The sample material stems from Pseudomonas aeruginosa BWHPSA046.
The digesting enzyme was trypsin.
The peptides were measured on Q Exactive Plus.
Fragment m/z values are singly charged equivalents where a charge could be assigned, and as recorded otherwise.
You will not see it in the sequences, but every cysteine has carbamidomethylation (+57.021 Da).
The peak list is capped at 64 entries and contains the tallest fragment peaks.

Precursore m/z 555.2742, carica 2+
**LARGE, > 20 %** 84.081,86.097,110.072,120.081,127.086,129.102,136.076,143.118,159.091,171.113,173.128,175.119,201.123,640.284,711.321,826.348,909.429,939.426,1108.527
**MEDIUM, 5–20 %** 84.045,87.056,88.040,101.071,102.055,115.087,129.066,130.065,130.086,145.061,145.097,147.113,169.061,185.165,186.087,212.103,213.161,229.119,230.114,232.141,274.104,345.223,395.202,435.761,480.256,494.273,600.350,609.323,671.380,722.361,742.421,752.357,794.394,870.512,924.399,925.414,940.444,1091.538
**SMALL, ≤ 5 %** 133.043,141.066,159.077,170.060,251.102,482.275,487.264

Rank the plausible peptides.
1. AVLDACAAYR: near certain

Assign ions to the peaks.
86.097 imm L/I, 88.040 imm D, 133.043 imm C(cam), 136.076 imm Y, 143.118 a2+, 171.113 b2+, 175.119 y1+, 480.256 y4+, 640.284 y5+, 711.321 y6+, 826.348 y7+, 939.426 y8+